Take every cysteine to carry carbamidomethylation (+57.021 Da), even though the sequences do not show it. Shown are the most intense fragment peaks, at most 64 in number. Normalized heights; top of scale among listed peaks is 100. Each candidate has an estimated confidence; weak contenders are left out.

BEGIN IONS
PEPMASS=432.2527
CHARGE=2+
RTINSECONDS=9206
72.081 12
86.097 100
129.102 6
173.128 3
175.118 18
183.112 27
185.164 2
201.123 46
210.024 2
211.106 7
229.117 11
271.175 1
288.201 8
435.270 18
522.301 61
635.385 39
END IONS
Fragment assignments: imm. L/I at 86.097, y4 at 522.301, a2 at 201.123, y5 at 635.385, y3 at 435.270, y1 at 175.118, imm. V at 72.081, b2 at 229.117, y2 at 288.201, b2-H2O at 211.106, y2-NH3 at 271.175
Potential peptides:
#1 EVLSFLR, 0.99
Modifications: none; Formula: C40H66N10O11; Calculated monoisotopic mass: 862.4913 Da; Mass error: -0.5 ppm; Backbone bonds with an ion: 5 of 6; Source protein: NADH-quinone oxidoreductase subunit C/D (nuoC, Q88FH5); Protein positions: 53-59; Taxon: Pseudomonas putida; Residues the ladder does not order: E1-V2

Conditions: Species: Pseudomonas putida KT2440. The protease used was trypsin. For these measurements the instrument was LTQ Orbitrap XL.